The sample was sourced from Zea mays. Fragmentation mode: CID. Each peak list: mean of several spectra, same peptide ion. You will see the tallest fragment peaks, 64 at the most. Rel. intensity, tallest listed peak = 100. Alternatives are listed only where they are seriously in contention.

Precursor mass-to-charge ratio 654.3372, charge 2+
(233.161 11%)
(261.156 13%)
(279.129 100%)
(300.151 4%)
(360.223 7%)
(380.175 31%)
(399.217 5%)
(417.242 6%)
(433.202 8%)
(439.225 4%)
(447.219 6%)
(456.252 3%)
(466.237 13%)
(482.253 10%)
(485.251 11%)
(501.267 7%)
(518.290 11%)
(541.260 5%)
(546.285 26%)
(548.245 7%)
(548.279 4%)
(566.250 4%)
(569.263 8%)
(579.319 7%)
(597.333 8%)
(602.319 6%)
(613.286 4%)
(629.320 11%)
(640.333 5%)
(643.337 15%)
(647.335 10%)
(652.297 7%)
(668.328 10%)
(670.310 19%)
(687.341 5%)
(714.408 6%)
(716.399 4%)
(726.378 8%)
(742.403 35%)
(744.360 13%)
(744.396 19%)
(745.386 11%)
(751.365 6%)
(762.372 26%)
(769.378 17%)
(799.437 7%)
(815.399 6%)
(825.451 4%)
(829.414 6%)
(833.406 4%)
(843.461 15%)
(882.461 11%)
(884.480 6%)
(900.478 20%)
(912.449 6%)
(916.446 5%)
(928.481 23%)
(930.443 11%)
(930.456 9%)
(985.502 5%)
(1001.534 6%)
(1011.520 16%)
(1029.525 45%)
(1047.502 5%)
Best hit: LFVGEPVWTPY
Confidence: very strong
Alternatives: none
Matched intensity: 56%; Cleavages seen: 8 of 10; Order not fixed by the main ion series: L1-F2, P10-Y11
Peak labels:
233.161 a(2)
261.156 b(2)
279.129 y(2)
360.223 b(3)
380.175 y(3)
417.242 b(4)
433.202 internal-FVGE
518.290 a(5)
546.285 b(5)
548.245 y(4)-H2O
566.250 y(4)
643.337 b(6)
714.408 a(7)
742.403 b(7)
744.360 y(6)-H2O
762.372 y(6)
900.478 a(8)
928.481 b(8)
1001.534 a(9)
1011.520 b(9)-H2O
1029.525 b(9)
1047.502 y(9)